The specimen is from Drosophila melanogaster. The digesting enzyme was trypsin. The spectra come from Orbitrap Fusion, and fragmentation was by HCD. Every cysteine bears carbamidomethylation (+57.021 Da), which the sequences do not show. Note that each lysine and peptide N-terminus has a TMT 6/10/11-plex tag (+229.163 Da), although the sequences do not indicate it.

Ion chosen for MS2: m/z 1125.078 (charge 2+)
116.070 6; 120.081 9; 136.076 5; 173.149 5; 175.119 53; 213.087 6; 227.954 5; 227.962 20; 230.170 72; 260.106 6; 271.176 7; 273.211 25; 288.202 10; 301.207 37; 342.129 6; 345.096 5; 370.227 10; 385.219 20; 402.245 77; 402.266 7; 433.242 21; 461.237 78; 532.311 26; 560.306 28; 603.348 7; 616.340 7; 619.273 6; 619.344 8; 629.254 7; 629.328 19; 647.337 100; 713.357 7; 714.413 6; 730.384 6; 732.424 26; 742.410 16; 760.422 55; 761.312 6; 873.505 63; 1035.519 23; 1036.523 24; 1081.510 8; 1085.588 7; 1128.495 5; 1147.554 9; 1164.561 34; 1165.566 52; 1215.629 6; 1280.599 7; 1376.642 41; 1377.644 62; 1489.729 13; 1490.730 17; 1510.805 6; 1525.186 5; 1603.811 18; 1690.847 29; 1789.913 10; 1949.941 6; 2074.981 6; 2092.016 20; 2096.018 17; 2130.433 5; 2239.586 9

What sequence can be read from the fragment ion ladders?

The precursor is at m/z 1125.078, its charge is 2+, and its neutral mass is 2248.141 Da.

The y-ion series, read from the C-terminus, with a start of 19.018 (water plus a proton):
y1 175.119: +156.101 = R
y2 288.202: +113.083 = L/I
y3 402.245: +114.043 = N
y5 616.340: +214.095 = a gap that may be D + V (this step gives no order)
y6 730.384: +114.044 = N
y? 1035.519: +305.135 = a gap of unknown composition
y? 1164.561: +129.042 = E
y? 1376.642: +212.081 = a gap that may be D + P (this step gives no order)
y? 1489.729: +113.087 = L/I
Beyond the last y ion, up to the whole peptide (MH+): 759.42 = a gap of unknown composition

For the b series, read from the N-terminus and start from a proton (1.007):
b1 301.207: +300.200 = A with the terminal +229.16
b2 461.237: +160.030 = C(+57.02)
b3 560.306: +99.069 = V
b4 647.337: +87.031 = S
b5 760.422: +113.085 = L/I
b6 873.505: +113.083 = L/I
b8 1085.588: +212.083 = a gap that may be D + P (this step gives no order)

Sequence with mass gaps: ACVSLL[212.083]E[305.135]N[214.095]NLR. I and L are not distinguished.

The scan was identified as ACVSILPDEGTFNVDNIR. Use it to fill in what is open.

PD accounts for the 212.083 gap (calc. 212.080).
GTF accounts for the 305.135 gap (calc. 305.138).
VD accounts for the 214.095 gap (calc. 214.095).
Whole peptide: calculated 2248.136 Da, measured 2248.141.

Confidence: 0.99
Assigned peaks: 120.081: imm. F | 175.119: y1 | 213.087: internal PD | 230.170: tag ion | 260.106: internal CV | 271.176: y2-NH3 | 273.211: a1 | 288.202: y2 | 301.207: b1 | 342.129: internal PDE | 385.219: y3-NH3 | 402.245: y3 | 433.242: a2 | 461.237: b2 | 532.311: a3 | 560.306: b3 | 616.340: y5 | 619.344: a4 | 629.328: b4-H2O | 647.337: b4 | 713.357: y6-NH3 | 730.384: y6 | 732.424: a5 | 742.410: b5-H2O | 760.422: b5 | 873.505: b6 | 1035.519: y9 | 1036.523: y9 iso1 | 1085.588: b8 | 1164.561: y10 | 1376.642: y12 | 1377.644: y12 iso1 | 1489.729: y13 | 1490.730: y13 iso1